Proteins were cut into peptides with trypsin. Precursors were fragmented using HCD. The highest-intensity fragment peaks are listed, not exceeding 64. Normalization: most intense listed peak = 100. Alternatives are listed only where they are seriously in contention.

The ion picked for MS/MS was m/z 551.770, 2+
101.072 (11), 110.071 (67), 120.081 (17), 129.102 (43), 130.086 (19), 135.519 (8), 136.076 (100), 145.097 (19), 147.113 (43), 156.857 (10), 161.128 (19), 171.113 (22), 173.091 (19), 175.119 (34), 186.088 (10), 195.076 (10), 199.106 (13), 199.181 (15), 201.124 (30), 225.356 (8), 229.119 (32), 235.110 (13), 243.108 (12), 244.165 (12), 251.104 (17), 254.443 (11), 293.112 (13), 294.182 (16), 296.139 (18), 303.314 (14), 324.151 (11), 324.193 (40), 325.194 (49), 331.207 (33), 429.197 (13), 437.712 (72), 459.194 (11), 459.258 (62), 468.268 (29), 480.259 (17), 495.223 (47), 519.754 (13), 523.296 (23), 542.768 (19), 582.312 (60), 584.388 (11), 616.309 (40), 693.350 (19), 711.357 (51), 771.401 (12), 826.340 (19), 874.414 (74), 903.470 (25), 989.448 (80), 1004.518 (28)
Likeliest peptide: IDYENHGVR
Confidence in the match: 0.99
PTMs: none
Chemical formula: C47H71N15O16
Calculated monoisotopic mass: 1101.5203 Da
Cleavages seen: 7 of 8
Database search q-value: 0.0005
Fragment annotation: 175.119 -> y1, 331.207 -> y3, 468.268 -> y4, 582.312 -> y5, 711.357 -> y6, 874.414 -> y7, 437.712 -> y7 2+, 989.448 -> y8, 495.223 -> y8 2+, 229.119 -> b2, 693.350 -> y6-H2O, 429.197 -> y7-NH3 2+, 201.124 -> a2, 542.768 -> parent-H2O 2+, 293.112 -> int. YE, 110.071 -> H immonium, 136.076 -> Y immonium